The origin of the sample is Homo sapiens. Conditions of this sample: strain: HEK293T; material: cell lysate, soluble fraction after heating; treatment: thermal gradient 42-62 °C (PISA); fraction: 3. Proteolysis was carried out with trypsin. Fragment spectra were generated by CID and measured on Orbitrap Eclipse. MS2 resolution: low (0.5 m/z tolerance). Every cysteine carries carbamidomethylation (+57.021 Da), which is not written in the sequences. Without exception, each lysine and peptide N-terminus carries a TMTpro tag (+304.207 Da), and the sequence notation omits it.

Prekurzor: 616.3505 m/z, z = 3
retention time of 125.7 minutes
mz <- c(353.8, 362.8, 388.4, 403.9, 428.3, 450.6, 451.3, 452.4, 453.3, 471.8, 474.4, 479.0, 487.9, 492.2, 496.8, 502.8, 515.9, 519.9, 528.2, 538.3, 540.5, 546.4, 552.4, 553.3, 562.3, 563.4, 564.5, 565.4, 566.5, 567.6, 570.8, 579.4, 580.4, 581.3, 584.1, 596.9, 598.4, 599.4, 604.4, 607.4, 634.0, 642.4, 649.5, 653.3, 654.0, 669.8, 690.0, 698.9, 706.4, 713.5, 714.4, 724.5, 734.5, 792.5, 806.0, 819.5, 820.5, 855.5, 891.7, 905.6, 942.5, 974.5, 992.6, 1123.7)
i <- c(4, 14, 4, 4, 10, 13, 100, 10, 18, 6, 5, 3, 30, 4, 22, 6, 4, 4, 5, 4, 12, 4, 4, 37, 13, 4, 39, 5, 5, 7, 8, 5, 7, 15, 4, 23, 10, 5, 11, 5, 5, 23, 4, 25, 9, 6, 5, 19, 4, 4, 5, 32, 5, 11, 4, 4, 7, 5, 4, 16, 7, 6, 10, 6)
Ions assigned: 451.3 = y1; 564.5 = y2; 724.5 = y3; 362.8 = y3^2; 855.5 = y4; 428.3 = y4^2; 942.5 = y5; 471.8 = y5^2; 528.2 = y6^2; 581.3 = b2; 792.5 = b4; 905.6 = b5; 453.3 = b5^2; 992.6 = b6; 496.8 = b6^2; 1123.7 = b7; 562.3 = b7^2; 642.4 = b8^2; 698.9 = b9^2; 546.4 = y2-H2O; 487.9 = b6-H2O^2; 553.3 = a2 or b7-H2O^2; 452.4 = y1 iso1; 565.4 = y2 iso1
Rank 1: YIPNISMCLK
Est. probability: 0.99
Elemental formula: C71[13C]14H141N15[15N]4O21S2
Error: -2.4 ppm
Share of listed intensity explained: 64%
Backbone bonds with an ion: 7 of 9
Protein: Condensin-2 complex subunit D3 (NCAPD3, P42695)
Taxon: Homo sapiens
Observed mass: 1846.030 Da